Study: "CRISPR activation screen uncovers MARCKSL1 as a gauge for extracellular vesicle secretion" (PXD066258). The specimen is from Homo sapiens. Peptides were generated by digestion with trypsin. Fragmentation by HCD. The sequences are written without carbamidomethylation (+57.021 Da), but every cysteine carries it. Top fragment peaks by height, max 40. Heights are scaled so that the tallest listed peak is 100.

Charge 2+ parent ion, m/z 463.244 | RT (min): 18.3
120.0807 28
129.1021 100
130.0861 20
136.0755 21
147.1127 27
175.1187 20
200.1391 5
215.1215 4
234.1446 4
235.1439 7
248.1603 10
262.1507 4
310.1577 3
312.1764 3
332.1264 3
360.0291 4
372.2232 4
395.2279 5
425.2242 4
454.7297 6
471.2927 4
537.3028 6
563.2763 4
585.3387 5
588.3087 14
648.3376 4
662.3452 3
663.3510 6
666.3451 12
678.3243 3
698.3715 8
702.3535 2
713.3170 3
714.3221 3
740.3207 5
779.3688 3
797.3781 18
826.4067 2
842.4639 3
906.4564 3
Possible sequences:
1. KMEAAFTK (99%)
Mods: none; Calculated monoisotopic mass: 924.4739 Da; Share of listed intensity explained: 62%; Cleavages seen: 6 of 7; Source protein: Calmodulin-regulated spectrin-associated protein 2 (CAMSAP2, Q08AD1); Position in protein: 781-788; Protein's organism: Homo sapiens; Precursor neutral mass: 924.473 Da
Fragment annotation:
120.0807 28 immonium F
129.1021 100 y1-H2O
130.0861 20 y1-NH3
136.0755 21 ?
147.1127 27 y1
175.1187 20 ?
200.1391 5 ?
215.1215 4 ?
234.1446 4 ?
235.1439 7 ?
248.1603 10 y2
262.1507 4 ?
310.1577 3 ?
312.1764 3 ?
332.1264 3 int(MEA)
360.0291 4 ?
372.2232 4 ?
395.2279 5 y3
425.2242 4 ?
454.7297 6 parent-NH3++
471.2927 4 ?
537.3028 6 y5
563.2763 4 ?
585.3387 5 ?
588.3087 14 ?
648.3376 4 y6-H2O
662.3452 3 ?
663.3510 6 ?
666.3451 12 y6
678.3243 3 b6
698.3715 8 ?
702.3535 2 ?
713.3170 3 ?
714.3221 3 ?
740.3207 5 ?
779.3688 3 b7
797.3781 18 y7
826.4067 2 ?
842.4639 3 ?
906.4564 3 ?